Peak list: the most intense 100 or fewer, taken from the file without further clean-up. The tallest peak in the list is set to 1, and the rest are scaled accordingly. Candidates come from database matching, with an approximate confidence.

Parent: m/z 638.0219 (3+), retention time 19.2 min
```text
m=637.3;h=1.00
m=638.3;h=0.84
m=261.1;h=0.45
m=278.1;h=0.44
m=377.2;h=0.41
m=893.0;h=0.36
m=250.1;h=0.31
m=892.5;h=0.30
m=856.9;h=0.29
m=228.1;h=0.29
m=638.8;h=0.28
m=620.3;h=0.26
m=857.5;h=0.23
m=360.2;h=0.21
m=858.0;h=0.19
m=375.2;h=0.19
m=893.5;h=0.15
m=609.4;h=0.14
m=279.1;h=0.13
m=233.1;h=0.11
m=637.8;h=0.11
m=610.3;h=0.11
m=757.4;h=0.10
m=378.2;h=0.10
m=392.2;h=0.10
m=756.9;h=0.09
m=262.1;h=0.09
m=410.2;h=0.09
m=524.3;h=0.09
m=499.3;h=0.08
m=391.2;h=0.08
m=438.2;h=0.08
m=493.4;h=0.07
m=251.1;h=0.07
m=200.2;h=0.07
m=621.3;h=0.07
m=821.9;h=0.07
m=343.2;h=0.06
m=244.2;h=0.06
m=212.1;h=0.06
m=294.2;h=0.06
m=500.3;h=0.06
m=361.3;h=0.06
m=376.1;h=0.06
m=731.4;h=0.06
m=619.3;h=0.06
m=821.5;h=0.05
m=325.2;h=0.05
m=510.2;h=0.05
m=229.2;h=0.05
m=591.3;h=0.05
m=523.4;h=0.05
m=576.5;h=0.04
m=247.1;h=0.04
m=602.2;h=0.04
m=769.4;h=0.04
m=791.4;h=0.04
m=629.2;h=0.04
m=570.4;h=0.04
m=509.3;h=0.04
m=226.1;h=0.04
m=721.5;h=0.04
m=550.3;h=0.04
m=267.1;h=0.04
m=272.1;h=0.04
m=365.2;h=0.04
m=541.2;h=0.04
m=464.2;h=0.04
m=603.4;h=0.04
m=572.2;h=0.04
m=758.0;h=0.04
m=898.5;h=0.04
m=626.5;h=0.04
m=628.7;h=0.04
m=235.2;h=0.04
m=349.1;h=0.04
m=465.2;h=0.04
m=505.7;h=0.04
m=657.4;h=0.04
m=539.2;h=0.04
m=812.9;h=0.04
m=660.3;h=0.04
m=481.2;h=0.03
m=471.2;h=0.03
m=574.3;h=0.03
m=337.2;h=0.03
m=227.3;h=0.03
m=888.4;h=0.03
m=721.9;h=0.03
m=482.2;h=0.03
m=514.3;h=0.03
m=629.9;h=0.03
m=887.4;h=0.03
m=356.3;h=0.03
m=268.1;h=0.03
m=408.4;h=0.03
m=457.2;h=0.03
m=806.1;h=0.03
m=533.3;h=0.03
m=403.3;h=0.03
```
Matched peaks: y4 499.3; y5 +A 570.4; y7 +QA 769.4; y10(2+) +RQQ 591.3; y12(2+) +FL 721.5; y13(2+) +A 756.9; y14(2+) +E 821.5; y15(2+) +A 856.9; y16(2+) +A 893.0; b2 +KA 200.2; b5 +AEA 471.2; b7 +FL 731.4; b8 +R 887.4
Proposed sequence: KAAEAFLRQQQAAPNLR, 99%
Modified residues: none
Theoretical neutral mass: 1911.0439 Da
Error: -0.0 ppm
Cleavages seen: 10 of 16
Protein match: Ribosome biogenesis protein BMS1 homolog (BMS1, Q14692)
Organism: Homo sapiens
Precursor neutral mass: 1911.044 Da
Residues whose order the peaks leave open: F6-L7, Q11-A12, P14-R17

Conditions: Derived from Homo sapiens. Sample conditions: strain: HEK293A; material: cells; genotype: co-transfected NTD-RRP1B and CTD-PP1g split TurboID; treatment: biotin labeling; time: 4 h biotin labeling; extract: streptavidin affinity purification, on-bead digestion. Protease: trypsin. Run on LTQ Orbitrap, fragmented with HCD. Fragment tolerance: 0.5 m/z.